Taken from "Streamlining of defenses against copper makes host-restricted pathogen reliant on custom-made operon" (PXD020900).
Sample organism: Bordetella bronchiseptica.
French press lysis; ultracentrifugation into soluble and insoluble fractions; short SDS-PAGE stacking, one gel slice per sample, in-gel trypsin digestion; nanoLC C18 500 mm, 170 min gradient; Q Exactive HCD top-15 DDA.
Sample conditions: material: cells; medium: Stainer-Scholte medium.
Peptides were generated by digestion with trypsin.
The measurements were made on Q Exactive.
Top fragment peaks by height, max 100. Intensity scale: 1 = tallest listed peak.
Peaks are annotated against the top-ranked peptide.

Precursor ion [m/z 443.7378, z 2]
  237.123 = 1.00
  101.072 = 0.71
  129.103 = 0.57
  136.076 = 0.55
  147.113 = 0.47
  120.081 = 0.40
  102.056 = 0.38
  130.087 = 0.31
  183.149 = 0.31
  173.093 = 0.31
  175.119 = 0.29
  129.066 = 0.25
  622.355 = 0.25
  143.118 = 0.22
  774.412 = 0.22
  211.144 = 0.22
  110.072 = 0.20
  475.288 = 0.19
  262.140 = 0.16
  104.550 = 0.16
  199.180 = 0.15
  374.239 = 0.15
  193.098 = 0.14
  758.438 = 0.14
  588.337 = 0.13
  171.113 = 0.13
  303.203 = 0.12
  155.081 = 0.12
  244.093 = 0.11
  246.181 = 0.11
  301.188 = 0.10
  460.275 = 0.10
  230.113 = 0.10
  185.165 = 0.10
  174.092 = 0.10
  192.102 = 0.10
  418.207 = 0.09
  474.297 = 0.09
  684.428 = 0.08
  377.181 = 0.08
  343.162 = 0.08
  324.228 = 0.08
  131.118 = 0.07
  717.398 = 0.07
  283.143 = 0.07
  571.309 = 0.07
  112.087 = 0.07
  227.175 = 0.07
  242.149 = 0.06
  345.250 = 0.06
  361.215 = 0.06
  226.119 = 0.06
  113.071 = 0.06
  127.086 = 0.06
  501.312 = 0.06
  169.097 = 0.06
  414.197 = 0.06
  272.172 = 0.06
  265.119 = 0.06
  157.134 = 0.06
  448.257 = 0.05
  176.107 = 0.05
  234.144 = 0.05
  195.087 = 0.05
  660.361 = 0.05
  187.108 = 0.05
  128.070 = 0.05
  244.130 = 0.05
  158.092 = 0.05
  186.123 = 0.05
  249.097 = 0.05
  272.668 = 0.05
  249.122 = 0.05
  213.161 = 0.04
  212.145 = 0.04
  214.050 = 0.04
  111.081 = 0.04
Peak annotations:
y1+	147.11
y2+	246.18
y3+	303.20
y4+	374.24
y5+	475.29
y6+	622.36
b2+	265.12
y1-H2O+	129.10
y1-NH3+	130.09
a2+	237.12
int TAG	230.11
int FTAG	377.18
F immonium	120.08
Y immonium	136.08
Call: TYFTAGVK
Probability correct: 0.99
Theoretical neutral mass: 885.4596 Da | Mass error: +1.6 ppm | Backbone bonds with an ion: 6 of 7 | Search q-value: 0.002 | Order not fixed by the main ion series: T1-Y2